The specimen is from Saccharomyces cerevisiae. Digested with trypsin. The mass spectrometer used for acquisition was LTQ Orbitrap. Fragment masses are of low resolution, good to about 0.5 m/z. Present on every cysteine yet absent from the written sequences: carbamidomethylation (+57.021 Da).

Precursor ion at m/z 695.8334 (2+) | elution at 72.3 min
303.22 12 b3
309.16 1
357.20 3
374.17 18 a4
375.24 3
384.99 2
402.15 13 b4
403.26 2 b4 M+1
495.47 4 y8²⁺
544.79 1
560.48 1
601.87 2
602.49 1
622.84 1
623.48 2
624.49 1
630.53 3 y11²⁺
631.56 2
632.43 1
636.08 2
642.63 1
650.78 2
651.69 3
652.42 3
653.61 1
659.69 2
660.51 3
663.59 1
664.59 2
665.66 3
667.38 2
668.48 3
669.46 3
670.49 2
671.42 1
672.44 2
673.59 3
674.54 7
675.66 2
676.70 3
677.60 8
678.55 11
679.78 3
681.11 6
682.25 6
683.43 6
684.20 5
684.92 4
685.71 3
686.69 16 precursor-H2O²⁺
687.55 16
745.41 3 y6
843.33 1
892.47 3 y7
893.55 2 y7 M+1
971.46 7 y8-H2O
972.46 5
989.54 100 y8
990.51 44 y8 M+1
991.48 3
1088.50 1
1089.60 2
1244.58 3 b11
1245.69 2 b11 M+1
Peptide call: MGNVPFANEFHK (99%)
Modified residues: none | Precursor error: +1.6 ppm | Share of listed intensity explained: 60% | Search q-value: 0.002 | From protein: Exportin-1 (CRM1, P30822) | Organism: Saccharomyces cerevisiae | Observed mass: 1389.652 Da | Order not shown by the fragments: G2-N3, A7-H11